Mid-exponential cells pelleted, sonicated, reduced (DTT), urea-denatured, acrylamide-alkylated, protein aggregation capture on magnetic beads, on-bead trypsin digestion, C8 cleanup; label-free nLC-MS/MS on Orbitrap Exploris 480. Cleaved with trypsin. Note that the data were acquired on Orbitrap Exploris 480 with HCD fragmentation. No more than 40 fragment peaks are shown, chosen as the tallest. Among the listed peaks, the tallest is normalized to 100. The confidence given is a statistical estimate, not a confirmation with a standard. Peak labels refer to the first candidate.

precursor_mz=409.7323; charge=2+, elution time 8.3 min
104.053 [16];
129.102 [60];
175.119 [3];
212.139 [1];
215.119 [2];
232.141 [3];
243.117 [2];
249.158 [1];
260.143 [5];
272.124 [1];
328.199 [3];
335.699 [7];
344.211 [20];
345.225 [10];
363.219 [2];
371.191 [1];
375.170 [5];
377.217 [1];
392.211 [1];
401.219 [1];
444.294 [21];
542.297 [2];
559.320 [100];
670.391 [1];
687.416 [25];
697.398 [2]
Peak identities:
ion	m/z
y1	175.119
y2	232.141
y3	345.225
y4	444.294
y5	559.320
y6	687.416
y6++	344.211
b2	260.143
b3	375.170
y3-NH3	328.199
y5-NH3	542.297
y6-NH3	670.391
y6-NH3++	335.699
b2-NH3	243.117
precursor-NH3++	401.219
M immonium	104.053
Top hit: MKDVLGR [99%]
Backbone bonds with an ion: 6 of 6
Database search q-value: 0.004